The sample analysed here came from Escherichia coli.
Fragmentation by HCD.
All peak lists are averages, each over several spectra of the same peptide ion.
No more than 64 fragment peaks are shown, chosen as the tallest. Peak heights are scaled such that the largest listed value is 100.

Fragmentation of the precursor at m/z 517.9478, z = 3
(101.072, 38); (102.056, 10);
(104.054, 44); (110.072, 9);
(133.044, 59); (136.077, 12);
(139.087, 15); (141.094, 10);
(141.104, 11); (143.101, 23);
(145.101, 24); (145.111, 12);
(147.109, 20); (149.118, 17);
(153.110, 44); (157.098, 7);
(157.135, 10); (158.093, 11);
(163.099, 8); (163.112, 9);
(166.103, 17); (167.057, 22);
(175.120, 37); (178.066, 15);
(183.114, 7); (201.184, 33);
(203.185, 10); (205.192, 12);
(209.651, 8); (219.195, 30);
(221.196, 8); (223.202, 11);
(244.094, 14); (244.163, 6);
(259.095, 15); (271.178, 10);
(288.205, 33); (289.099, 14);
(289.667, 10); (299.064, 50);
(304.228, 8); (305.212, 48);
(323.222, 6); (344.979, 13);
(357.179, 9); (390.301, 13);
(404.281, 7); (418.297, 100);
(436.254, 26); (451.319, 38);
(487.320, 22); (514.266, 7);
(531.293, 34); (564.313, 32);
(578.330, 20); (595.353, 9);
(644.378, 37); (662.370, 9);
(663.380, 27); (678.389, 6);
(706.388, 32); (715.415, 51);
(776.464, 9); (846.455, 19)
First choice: (itraq8)-LC(cam)QMAINELR (confidence 0.99)
Chemical formula: C58[13C]7H114N19[15N]O19S2
Monoisotopic mass: 1550.8216 Da
Taxon: Escherichia coli
Assigned peaks:
(101.072, 38) Q immonium; (102.056, 10) E immonium;
(104.054, 44) M immonium; (110.072, 9) unknown;
(133.044, 59) C(cam) immonium; (136.077, 12) unknown;
(139.087, 15) unknown; (141.094, 10) unknown;
(141.104, 11) unknown; (143.101, 23) unknown;
(145.101, 24) unknown; (145.111, 12) unknown;
(147.109, 20) unknown; (149.118, 17) unknown;
(153.110, 44) unknown; (157.098, 7) unknown;
(157.135, 10) unknown; (158.093, 11) y1-NH3;
(163.099, 8) unknown; (163.112, 9) unknown;
(166.103, 17) unknown; (167.057, 22) unknown;
(175.120, 37) y1; (178.066, 15) unknown;
(183.114, 7) unknown; (201.184, 33) unknown;
(203.185, 10) unknown; (205.192, 12) unknown;
(209.651, 8) unknown; (219.195, 30) unknown;
(221.196, 8) unknown; (223.202, 11) unknown;
(244.094, 14) unknown; (244.163, 6) unknown;
(259.095, 15) unknown; (271.178, 10) y2-NH3;
(288.205, 33) y2; (289.099, 14) unknown;
(289.667, 10) unknown; (299.064, 50) unknown;
(304.228, 8) unknown; (305.212, 48) whole tag;
(323.222, 6) unknown; (344.979, 13) unknown;
(357.179, 9) int(INE); (390.301, 13) a1;
(404.281, 7) unknown; (418.297, 100) b1;
(436.254, 26) unknown; (451.319, 38) unknown;
(487.320, 22) unknown; (514.266, 7) y4-NH3;
(531.293, 34) y4; (564.313, 32) unknown;
(578.330, 20) b2; (595.353, 9) unknown;
(644.378, 37) y5; (662.370, 9) unknown;
(663.380, 27) unknown; (678.389, 6) unknown;
(706.388, 32) b3; (715.415, 51) y6;
(776.464, 9) unknown; (846.455, 19) y7